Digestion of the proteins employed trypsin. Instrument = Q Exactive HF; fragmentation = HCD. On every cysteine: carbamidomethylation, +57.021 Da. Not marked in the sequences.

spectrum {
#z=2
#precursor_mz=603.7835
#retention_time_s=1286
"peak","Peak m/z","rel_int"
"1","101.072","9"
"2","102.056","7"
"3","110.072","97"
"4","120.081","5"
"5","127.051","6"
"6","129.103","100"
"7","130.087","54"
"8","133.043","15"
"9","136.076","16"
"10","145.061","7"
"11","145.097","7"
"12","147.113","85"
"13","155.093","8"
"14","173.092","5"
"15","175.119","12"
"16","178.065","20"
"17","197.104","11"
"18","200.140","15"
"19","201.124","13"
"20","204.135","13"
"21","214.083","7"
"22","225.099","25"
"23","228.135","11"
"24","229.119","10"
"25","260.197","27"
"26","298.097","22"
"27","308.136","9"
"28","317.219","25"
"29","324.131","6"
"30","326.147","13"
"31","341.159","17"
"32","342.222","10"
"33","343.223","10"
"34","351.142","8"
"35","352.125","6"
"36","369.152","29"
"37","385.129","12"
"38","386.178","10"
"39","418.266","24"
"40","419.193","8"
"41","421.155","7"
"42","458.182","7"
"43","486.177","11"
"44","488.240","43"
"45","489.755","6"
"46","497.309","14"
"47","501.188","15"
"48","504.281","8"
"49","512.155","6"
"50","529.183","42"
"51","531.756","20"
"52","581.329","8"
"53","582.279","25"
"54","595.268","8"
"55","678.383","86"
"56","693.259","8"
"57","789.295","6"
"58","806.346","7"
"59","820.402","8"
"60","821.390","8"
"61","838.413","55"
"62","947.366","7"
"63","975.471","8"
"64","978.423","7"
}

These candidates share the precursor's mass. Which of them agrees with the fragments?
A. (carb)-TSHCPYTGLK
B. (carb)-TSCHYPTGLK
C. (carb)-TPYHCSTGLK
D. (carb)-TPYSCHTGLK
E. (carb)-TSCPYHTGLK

Choice A, (carb)-TSHCPYTGLK.

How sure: 90%
Assigned peaks: 110.07: imm. H | 129.10: y1-18 | 130.09: y1-17 | 133.04: imm. C(cam) | 136.08: imm. Y | 145.06: b1 | 147.11: y1 | 197.10: int(SH-28) | 214.08: b2-18 | 225.10: int(SH) | 260.20: y2 | 298.10: int(HC) | 317.22: y3 | 341.16: a3 | 351.14: b3-18 | 369.15: b3 | 385.13: int(SHC) | 418.27: y4 | 419.19: int(PYTG) | 421.16: int(CPY) | 488.24: y8^2+ | 501.19: a4 | 529.18: b4 | 531.76: y9^2+ | 581.33: y5 | 595.27: precursor-17^2+ | 678.38: y6 | 789.30: b6 | 820.40: y7-18 | 821.39: y7-17 | 838.41: y7 | 947.37: b8 | 975.47: y8